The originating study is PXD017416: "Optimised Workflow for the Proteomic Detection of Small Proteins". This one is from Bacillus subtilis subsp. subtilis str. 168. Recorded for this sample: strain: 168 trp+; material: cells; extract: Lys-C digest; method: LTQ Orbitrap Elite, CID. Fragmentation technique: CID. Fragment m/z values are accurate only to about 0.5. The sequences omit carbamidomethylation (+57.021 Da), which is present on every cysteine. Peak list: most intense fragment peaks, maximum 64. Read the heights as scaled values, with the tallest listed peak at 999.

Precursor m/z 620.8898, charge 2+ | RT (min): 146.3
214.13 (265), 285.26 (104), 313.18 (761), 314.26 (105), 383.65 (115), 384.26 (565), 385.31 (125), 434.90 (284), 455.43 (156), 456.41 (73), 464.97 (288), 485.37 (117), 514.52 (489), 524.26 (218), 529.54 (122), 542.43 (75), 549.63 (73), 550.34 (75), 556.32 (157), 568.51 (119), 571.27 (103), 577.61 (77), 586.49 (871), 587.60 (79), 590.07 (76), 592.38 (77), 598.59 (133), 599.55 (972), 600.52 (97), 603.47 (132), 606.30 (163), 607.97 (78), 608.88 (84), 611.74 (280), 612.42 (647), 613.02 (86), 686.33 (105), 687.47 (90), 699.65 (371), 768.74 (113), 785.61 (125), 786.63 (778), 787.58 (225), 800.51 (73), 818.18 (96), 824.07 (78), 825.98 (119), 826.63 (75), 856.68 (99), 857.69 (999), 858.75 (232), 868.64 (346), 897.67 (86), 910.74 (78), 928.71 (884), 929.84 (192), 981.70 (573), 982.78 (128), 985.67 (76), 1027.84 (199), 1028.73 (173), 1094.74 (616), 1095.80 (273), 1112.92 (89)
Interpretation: (carb)-GIVAASLGRLLK
Confidence: 0.85
Monoisotopic mass: 1239.7663 Da
Precursor error: -1.0 ppm
Intensity explained: 66%
Cleavages seen: 11 of 11
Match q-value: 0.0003
Source protein: CTP synthase (pyrG, P13242)
Taxon: Bacillus subtilis
Neutral mass: 1239.765 Da
What each peak is: y8 = 857.69, y9 = 928.71, y5 = 586.49, y7 = 786.63, b3 = 313.18, b11 = 1094.74, b10 = 981.70, b4 = 384.26, y10(2+) = 514.52, y6 = 699.65, b9 = 868.64, y9(2+) = 464.97, b9(2+) = 434.90, b11+i = 1095.80, b2 = 214.13, y8+i = 858.75, y7+i = 787.58, y10 = 1027.84, y9+i = 929.84, b5 = 455.43, b10+i = 982.78, b4+i = 385.31, y4 = 529.54, y5-18 = 568.51, a3 = 285.26, y11(2+) = 571.27, y5+i = 587.60, y9-18 = 910.74, b6 = 542.43